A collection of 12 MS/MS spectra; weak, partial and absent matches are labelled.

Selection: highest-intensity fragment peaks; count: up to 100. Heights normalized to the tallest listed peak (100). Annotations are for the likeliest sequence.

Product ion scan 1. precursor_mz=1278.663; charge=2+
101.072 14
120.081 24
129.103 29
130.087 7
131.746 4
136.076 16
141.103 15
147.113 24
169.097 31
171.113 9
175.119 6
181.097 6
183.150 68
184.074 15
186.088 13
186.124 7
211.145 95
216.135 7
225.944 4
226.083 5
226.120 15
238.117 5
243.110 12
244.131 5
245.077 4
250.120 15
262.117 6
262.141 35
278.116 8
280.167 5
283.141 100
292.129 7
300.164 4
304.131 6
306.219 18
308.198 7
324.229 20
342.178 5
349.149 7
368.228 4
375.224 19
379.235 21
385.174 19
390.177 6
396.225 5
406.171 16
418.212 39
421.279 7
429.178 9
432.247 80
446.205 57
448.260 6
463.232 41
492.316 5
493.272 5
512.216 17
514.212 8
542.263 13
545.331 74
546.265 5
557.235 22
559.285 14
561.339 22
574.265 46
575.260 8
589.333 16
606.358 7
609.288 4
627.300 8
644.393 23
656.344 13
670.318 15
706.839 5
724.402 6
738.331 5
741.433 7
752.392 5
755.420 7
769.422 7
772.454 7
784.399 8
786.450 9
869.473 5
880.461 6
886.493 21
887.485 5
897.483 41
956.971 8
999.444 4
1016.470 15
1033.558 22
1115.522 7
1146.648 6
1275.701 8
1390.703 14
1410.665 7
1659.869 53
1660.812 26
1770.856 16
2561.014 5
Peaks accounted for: 101.072 (imm(Q)), 120.081 (imm(F)), 129.103 (y1-H2O), 130.087 (y1-NH3), 136.076 (imm(Y)), 141.103 (internal PA-CO), 147.113 (y1), 169.097 (internal PA), 171.113 (internal LG), 183.150 (a2), 186.088 (internal AN), 211.145 (b2), 226.120 (internal QP), 243.110 (internal NQ), 244.131 (y2-H2O), 245.077 (internal DE), 262.117 (internal FN), 262.141 (y2), 283.141 (internal PAN), 292.129 (internal YQ), 306.219 (b3-H2O), 308.198 (internal PLP), 324.229 (b3), 342.178 (internal NQV), 349.149 (internal ANY), 375.224 (y3), 379.235 (internal PLPA), 390.177 (internal FNQ), 396.225 (internal LPAN), 406.171 (internal NYQ), 421.279 (b4), 432.247 (y4), 446.205 (internal PANY), 492.316 (b5), 493.272 (internal PLPAN), 514.212 (internal PTADE), 545.331 (y5), 589.333 (b6-NH3), 606.358 (b6), 627.300 (internal PTADEL), 644.393 (y6), 752.392 (b7-NH3), 755.420 (y7-NH3), 769.422 (b7), 772.454 (y7), 869.473 (y8-NH3), 880.461 (b8-NH3), 886.493 (y8), 897.483 (b8), 1033.558 (y9), 1146.648 (y10), 1275.701 (y11), 1390.703 (y12), 1410.665 (b13), 1659.869 (y15), 1770.856 (y16-NH3)
Sequence: LPLPANYQPTADELFNQVLGLDK
Certainty: 0.90
Cleavages seen: 19 of 22

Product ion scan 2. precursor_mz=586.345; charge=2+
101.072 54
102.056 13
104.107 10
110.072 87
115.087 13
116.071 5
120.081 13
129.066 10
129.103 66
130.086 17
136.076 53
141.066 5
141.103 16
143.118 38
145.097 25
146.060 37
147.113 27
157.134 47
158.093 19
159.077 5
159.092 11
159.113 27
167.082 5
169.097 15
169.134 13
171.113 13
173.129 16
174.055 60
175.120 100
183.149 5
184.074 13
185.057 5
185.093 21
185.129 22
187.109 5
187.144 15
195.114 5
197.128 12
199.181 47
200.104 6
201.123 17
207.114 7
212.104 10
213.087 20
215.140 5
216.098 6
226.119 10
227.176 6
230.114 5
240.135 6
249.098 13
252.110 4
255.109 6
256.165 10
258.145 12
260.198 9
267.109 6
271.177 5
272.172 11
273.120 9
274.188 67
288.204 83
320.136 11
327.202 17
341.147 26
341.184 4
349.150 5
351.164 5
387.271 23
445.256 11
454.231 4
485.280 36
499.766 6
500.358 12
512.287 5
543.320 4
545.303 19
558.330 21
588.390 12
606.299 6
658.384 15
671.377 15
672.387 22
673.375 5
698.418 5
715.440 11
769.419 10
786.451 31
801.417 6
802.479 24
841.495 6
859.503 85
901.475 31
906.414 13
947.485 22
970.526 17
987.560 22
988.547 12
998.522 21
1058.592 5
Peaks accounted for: 101.072 (imm(Q)), 157.134 (a2), 158.093 (y1-NH3), 175.120 (y1), 185.129 (b2), 255.109 (internal QGS-H2O), 271.177 (y2-NH3), 273.120 (internal QGS), 288.204 (y2), 387.271 (y3), 485.280 (y9-H2O++), 500.358 (y4), 698.418 (y6-NH3), 715.440 (y6), 802.479 (y7), 841.495 (y8-H2O), 859.503 (y8), 970.526 (y9-NH3), 987.560 (y9), 1058.592 (y10)
Sequence: LAQGSQSLVIR
Certainty: 0.99
Cleavages seen: 9 of 10

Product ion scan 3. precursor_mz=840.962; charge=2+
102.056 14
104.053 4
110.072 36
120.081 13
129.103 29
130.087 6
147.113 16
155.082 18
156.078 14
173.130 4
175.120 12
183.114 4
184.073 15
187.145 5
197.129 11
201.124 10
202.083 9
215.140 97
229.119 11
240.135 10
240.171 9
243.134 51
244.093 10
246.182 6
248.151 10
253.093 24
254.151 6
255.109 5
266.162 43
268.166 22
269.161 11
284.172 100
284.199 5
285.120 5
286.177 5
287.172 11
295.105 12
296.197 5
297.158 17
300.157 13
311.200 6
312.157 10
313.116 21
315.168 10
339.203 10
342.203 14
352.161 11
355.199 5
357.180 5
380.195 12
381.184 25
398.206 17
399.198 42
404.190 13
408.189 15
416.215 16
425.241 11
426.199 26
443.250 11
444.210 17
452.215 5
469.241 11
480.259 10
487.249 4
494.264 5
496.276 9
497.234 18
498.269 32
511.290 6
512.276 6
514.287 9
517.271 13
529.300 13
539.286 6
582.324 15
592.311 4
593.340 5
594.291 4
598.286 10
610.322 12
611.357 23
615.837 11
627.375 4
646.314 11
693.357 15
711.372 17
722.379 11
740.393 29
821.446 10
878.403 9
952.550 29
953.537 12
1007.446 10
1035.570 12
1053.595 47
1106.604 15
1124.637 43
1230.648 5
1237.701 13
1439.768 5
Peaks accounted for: 102.056 (imm(E)), 110.072 (imm(H)), 129.103 (y1-H2O), 130.087 (y1-NH3), 147.113 (y1), 173.130 (internal SL-CO), 183.114 (internal SL-H2O), 184.073 (internal GGS-H2O), 201.124 (internal SL), 202.083 (internal GGS), 215.140 (a2), 229.119 (internal VE), 243.134 (b2), 244.093 (internal EGG), 253.093 (internal DH), 266.162 (y2-H2O), 268.166 (internal LAT-H2O), 284.172 (y2), 286.177 (internal LAT), 300.157 (b3), 315.168 (internal GGSL), 342.203 (internal IVE), 352.161 (internal VDH), 357.180 (b4), 381.184 (y3-H2O), 399.198 (y3), 416.215 (a5), 426.199 (b5-H2O), 443.250 (internal TIVE), 444.210 (b5), 480.259 (y4-H2O), 498.269 (y4), 539.286 (b6-H2O), 593.340 (y5-H2O), 610.322 (b7-H2O), 611.357 (y5), 711.372 (b8-H2O), 722.379 (y6-H2O), 740.393 (y6), 821.446 (y7-H2O), 952.550 (y8), 1035.570 (y9-H2O), 1053.595 (y9), 1124.637 (y10), 1237.701 (y11)
Sequence: LEGGSLATIVEIVDHK
Certainty: 0.99
Cleavages seen: 13 of 15

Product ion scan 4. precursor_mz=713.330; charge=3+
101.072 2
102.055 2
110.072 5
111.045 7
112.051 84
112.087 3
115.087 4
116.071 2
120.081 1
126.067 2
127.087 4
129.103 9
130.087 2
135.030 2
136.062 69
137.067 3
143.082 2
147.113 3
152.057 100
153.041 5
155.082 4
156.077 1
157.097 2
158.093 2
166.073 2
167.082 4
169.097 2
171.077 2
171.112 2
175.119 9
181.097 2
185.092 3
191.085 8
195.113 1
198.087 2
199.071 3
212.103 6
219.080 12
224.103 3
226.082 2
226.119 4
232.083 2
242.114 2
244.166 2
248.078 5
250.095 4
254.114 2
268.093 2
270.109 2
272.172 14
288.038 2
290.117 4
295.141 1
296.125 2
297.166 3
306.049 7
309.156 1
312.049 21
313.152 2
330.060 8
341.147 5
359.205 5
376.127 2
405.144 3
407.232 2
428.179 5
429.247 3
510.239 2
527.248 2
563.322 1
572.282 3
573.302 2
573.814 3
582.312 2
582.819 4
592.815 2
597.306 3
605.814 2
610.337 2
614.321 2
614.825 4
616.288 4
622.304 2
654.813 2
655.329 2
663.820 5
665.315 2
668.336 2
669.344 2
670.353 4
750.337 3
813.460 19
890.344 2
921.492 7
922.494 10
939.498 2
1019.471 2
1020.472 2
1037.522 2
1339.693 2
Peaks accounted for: 101.072 (imm(Q)), 102.055 (imm(E)), 112.087 (imm(R-NH3)), 115.087 (a2), 143.082 (b2), 158.093 (y1-NH3), 175.119 (y1), 212.103 (b3-H3PO4), 341.147 (b4-H3PO4), 359.205 (y3), 407.232 (y7++), 428.179 (b5-H3PO4), 670.353 (y12++), 813.460 (y7), 1339.693 (y12)
Sequence: AAS(ph)ESTATPSENVPTQKPSR
Certainty: 0.40
Competing matches: AASESTAT(ph)PSENVPTQKPSR [0.30]; AASES(ph)TATPSENVPTQKPSR [0.10]
The fragments leave the site open.

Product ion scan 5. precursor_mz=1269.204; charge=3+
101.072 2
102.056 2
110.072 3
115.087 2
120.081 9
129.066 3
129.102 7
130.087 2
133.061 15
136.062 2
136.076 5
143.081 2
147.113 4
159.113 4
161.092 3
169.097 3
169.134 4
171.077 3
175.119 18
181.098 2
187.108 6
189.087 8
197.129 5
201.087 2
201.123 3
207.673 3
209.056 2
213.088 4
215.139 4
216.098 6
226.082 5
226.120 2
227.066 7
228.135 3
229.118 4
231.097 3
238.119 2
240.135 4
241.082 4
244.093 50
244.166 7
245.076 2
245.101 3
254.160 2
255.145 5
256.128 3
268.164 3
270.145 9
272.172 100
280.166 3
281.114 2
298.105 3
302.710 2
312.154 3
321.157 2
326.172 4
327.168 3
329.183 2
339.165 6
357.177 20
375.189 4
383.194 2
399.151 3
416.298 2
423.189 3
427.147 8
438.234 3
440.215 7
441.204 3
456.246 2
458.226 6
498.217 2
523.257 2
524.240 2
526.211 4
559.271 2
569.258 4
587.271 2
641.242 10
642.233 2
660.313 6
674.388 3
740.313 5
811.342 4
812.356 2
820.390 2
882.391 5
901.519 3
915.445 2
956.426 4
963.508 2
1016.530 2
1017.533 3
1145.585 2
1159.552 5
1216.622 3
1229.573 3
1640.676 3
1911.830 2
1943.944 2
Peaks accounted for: 101.072 (imm(Q)), 102.056 (imm(E)), 110.072 (imm(H)), 115.087 (internal AA-CO), 143.081 (internal AA), 175.119 (y1), 197.129 (internal LT-H2O), 201.087 (internal EA), 213.088 (internal DP), 215.139 (internal LT), 216.098 (a2), 226.082 (b2-H2O), 227.066 (b2-NH3), 228.135 (internal NL), 231.097 (internal TE), 244.093 (b2), 254.160 (y2-H2O), 255.145 (y2-NH3), 272.172 (y2), 329.183 (a3), 339.165 (b3-H2O), 357.177 (b3), 440.215 (b4-H2O), 441.204 (b4-NH3), 458.226 (b4), 559.271 (a5), 569.258 (b5-H2O), 587.271 (b5), 660.313 (y5), 915.445 (b8), 956.426 (y18-H3PO4++), 1911.830 (y18-H3PO4)
Sequence: DQLTETNLEQVADDSHPPETETAAS(ph)EAADSWDPR
Certainty: 0.65
Competing matches: DQLTETNLEQVADDSHPPETET(ph)AASEAADSWDPR [0.10]; DQLTETNLEQVADDSHPPET(ph)ETAASEAADSWDPR [0.05]
The fragments leave the site open.

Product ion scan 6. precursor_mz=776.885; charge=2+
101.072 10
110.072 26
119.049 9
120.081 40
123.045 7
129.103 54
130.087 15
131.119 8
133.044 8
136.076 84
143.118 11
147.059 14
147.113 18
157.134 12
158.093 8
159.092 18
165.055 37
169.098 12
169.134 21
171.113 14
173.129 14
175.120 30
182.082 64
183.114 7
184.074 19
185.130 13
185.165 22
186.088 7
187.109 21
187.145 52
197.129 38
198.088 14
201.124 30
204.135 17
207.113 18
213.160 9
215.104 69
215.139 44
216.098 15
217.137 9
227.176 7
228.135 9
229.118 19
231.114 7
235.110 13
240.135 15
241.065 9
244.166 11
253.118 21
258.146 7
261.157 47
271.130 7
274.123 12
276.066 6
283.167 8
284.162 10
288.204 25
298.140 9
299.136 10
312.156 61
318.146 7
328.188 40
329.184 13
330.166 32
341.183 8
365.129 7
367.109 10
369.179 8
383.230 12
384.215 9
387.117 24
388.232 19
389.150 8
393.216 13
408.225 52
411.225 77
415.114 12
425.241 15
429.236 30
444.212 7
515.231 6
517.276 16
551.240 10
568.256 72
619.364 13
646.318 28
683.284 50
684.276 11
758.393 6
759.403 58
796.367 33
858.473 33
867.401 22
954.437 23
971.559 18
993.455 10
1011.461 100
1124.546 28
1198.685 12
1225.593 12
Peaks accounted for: 120.081 (imm(F)), 129.103 (y1-H2O), 130.087 (y1-NH3), 133.044 (imm(C(cam))), 147.113 (y1), 187.109 (a2), 198.088 (internal GSA-H2O), 204.135 (y2), 215.104 (b2), 216.098 (internal GSA), 240.135 (internal IGS-H2O), 258.146 (internal IGS), 261.157 (y3), 312.156 (internal DLT-H2O), 328.188 (b3), 329.184 (internal IGSA), 330.166 (internal DLT), 365.129 (internal C(cam)FG), 389.150 (internal LDC(cam)), 408.225 (y4), 411.225 (b4-H2O), 429.236 (b4), 568.256 (y5), 683.284 (y6), 796.367 (y7), 867.401 (y8), 954.437 (y9), 993.455 (y10-H2O), 1011.461 (y10), 1124.546 (y11), 1225.593 (y12)
Sequence: VDLTIGSALDC(cam)FGGK
Certainty: 0.99
Cleavages seen: 13 of 14

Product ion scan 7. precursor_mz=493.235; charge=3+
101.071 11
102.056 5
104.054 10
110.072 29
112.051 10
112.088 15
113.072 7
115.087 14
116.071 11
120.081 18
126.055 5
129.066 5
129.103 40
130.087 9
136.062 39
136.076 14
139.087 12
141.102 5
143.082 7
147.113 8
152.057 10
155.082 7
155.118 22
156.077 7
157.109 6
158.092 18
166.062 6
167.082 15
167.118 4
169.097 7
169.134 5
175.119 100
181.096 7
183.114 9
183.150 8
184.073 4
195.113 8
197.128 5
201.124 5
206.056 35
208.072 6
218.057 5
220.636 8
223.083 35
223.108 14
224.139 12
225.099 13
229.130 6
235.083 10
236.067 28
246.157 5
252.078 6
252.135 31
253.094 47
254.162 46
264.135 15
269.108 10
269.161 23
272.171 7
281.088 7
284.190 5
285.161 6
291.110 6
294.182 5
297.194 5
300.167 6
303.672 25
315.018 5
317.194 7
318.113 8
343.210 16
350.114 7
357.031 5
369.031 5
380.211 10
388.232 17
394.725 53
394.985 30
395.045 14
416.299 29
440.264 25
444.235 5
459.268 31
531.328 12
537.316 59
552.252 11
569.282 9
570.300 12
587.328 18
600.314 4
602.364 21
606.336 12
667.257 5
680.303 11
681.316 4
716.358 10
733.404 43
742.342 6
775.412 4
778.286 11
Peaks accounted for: 101.071 (imm(Q)), 112.088 (imm(R-NH3)), 157.109 (y1-H2O), 158.092 (y1-NH3), 175.119 (y1), 229.130 (y2-NH3), 246.157 (y2), 254.162 (b2), 300.167 (y3-NH3), 317.194 (y3), 388.232 (y4), 459.268 (y5), 552.252 (b5-H3PO4), 570.300 (y6-NH3), 587.328 (y6), 778.286 (b6)
Sequence: RPS(ph)NDQLQAAAAR
Certainty: 0.99
Cleavages seen: 8 of 12

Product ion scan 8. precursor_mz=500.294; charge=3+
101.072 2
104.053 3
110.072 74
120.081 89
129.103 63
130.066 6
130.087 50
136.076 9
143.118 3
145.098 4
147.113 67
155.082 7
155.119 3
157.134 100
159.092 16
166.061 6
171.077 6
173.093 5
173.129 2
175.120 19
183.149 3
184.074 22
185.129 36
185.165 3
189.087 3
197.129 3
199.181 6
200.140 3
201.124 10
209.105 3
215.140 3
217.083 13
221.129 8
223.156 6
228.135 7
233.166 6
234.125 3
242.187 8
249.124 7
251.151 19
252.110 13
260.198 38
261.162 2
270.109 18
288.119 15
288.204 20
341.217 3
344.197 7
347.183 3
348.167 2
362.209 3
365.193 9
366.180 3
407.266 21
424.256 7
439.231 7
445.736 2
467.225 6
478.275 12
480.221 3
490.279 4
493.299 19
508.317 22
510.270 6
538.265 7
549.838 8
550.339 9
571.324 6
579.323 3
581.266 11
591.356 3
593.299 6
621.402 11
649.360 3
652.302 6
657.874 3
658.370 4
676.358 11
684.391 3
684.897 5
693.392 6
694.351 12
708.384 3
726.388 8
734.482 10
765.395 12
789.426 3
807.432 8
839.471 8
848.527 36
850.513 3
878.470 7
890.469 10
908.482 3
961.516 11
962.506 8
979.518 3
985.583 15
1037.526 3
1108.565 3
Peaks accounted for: 110.072 (imm(H)), 120.081 (imm(F)), 129.103 (y1-H2O), 130.087 (y1-NH3), 145.098 (internal AT-CO), 147.113 (y1), 155.082 (internal AT-H2O), 157.134 (a2), 173.093 (internal AT), 185.129 (b2), 189.087 (internal TD-CO), 197.129 (internal LT-H2O), 200.140 (internal NL-CO), 215.140 (internal LT), 217.083 (internal TD), 221.129 (internal TF-CO), 223.156 (internal LH-CO), 228.135 (internal NL), 233.166 (internal FL-CO), 242.187 (y2-H2O), 249.124 (internal TF), 251.151 (internal LH), 252.110 (internal HN), 260.198 (y2), 261.162 (internal FL), 270.109 (internal ATD-H2O), 288.119 (internal ATD), 341.217 (internal NLL), 344.197 (internal LTF-H2O), 362.209 (internal LTF), 365.193 (internal LHN), 366.180 (internal DLH), 407.266 (y3), 467.225 (internal TDLH), 478.275 (internal LHNL), 480.221 (internal DLHN), 493.299 (y8++), 508.317 (y4), 549.838 (y9++), 550.339 (y9++ M+1), 621.402 (y5), 649.360 (y11-NH3++), 657.874 (y11++), 658.370 (y11++ M+1), 684.391 (y12-H2O++), 684.897 (y12-H2O++ M+1), 693.392 (y12++), 734.482 (y6), 765.395 (b7), 848.527 (y7), 878.470 (b8), 985.583 (y8)
Sequence: LATDLHNLLTFLK
Certainty: 0.99
Cleavages seen: 11 of 12

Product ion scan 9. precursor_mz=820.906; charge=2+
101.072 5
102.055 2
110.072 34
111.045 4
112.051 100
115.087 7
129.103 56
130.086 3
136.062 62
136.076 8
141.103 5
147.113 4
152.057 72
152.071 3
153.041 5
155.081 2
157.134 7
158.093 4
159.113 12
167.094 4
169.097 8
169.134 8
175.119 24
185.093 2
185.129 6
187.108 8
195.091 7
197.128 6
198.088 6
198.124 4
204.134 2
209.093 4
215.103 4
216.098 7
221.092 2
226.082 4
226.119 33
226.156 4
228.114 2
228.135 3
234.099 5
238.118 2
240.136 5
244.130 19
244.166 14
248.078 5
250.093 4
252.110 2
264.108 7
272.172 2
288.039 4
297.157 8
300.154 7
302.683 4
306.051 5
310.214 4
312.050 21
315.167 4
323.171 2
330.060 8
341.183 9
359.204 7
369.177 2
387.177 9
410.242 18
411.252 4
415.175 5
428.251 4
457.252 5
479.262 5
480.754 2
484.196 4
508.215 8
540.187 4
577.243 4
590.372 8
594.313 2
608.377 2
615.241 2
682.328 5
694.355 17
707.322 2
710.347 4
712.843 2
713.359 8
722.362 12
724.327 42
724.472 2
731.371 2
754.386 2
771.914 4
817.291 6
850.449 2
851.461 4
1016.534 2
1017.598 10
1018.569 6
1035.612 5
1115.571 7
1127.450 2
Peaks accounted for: 129.103 (y1-H2O), 130.086 (y1-NH3), 147.113 (y1), 157.134 (a2), 185.129 (b2), 226.156 (y2-H2O), 244.166 (y2), 300.154 (b3), 410.242 (b4-H2O), 428.251 (b4), 508.215 (y4), 577.243 (y5-H3PO4), 771.914 (precursor-H3PO4++), 1035.612 (b10-H3PO4)
Sequence: IADKPVLTKS(ph)PS(ph)PK
Certainty: 0.80
Competing matches: IADKPVLT(ph)KSPS(ph)PK [0.10]
The fragments leave the site open.

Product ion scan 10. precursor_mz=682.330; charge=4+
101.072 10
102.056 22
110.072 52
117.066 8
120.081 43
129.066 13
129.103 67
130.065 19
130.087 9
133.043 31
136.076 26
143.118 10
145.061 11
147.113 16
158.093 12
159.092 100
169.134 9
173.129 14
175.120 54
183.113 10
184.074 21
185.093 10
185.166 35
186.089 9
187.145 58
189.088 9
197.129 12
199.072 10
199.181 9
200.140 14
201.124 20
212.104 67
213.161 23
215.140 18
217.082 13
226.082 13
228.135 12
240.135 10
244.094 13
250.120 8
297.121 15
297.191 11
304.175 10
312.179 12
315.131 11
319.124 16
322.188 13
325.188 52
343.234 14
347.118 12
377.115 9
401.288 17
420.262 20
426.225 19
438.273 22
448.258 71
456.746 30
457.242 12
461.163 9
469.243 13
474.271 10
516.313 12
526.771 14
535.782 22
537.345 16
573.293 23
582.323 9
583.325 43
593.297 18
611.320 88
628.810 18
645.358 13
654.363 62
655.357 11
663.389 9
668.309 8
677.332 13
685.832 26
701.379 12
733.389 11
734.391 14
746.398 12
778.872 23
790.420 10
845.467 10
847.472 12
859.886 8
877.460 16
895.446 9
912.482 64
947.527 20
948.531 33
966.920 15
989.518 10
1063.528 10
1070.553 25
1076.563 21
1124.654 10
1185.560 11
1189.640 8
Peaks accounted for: 102.056 (imm(E)), 110.072 (imm(H)), 117.066 (a2), 120.081 (imm(F)), 133.043 (imm(C(cam))), 145.061 (b2), 158.093 (y1-NH3), 159.092 (imm(W)), 175.120 (y1), 244.094 (internal ADG), 312.179 (y2), 325.188 (internal PNI), 377.115 (internal SEC(cam)), 426.225 (y3), 438.273 (internal PNIL), 456.746 (y7++), 461.163 (internal C(cam)WN), 469.243 (b5), 526.771 (y9-H2O++), 535.782 (y9++), 537.345 (internal PNILV), 573.293 (y4), 582.323 (b6), 593.297 (y10++), 628.810 (y11++), 663.389 (b7-H2O), 685.832 (y12++), 701.379 (y5), 778.872 (y13++), 895.446 (y7-NH3), 912.482 (y7), 966.920 (y16++), 1070.553 (y9), 1185.560 (y10)
Sequence: GSPNILVLSEC(cam)WNADGTPNKFNHR
Certainty: 0.99
Cleavages seen: 15 of 23

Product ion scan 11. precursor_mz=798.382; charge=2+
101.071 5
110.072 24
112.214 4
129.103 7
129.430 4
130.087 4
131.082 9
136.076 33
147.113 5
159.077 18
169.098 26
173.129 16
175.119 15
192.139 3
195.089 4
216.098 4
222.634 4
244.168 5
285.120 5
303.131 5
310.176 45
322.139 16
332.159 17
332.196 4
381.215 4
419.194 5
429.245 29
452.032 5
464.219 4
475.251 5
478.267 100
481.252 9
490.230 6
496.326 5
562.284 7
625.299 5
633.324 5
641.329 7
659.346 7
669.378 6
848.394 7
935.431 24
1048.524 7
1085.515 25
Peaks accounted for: 101.071 (imm(Q)), 129.103 (y1-H2O), 130.087 (y1-NH3), 131.082 (a2), 147.113 (y1), 159.077 (b2), 475.251 (y4), 562.284 (y5), 633.324 (y6), 848.394 (y8), 935.431 (y9), 1048.524 (y10)
Sequence: SASNTSLSSQASDNVK
Certainty: 0.99
Cleavages seen: 8 of 15

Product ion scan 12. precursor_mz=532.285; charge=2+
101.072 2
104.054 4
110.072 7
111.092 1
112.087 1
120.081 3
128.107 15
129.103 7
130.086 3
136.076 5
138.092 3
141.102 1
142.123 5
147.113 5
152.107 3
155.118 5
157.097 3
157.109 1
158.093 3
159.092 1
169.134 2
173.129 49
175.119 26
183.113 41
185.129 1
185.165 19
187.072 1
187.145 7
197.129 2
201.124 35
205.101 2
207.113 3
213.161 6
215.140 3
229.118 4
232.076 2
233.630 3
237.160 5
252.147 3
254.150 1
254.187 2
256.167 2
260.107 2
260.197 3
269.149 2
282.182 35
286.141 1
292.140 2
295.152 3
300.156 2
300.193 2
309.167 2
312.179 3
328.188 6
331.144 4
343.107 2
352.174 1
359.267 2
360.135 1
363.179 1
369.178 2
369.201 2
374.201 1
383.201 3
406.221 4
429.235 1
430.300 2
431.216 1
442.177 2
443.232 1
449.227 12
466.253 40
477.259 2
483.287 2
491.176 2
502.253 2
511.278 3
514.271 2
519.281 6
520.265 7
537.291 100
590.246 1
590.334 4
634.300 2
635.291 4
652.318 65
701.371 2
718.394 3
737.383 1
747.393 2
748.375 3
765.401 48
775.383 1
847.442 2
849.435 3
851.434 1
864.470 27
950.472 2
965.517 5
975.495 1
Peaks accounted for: 101.072 (imm(Q)), 104.054 (imm(M)), 129.103 (y1-H2O), 130.086 (y1-NH3), 147.113 (y1), 187.145 (a2), 197.129 (b2-H2O), 215.140 (b2), 260.197 (y2), 359.267 (y3), 430.300 (y4), 590.334 (y5), 701.371 (y6-NH3), 718.394 (y6), 849.435 (y7), 950.472 (y8)
Sequence: LTMQC(cam)AVLK
Certainty: 0.90
Cleavages seen: 8 of 8

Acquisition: The sample is from Neurospora crassa. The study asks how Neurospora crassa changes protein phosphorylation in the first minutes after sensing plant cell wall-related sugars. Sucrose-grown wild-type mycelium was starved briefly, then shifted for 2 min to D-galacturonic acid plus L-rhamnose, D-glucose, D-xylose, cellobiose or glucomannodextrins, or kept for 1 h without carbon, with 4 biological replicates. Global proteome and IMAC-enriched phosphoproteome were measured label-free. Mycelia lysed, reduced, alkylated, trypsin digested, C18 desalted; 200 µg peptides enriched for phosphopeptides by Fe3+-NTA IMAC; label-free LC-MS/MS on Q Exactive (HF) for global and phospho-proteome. Cleaved with trypsin.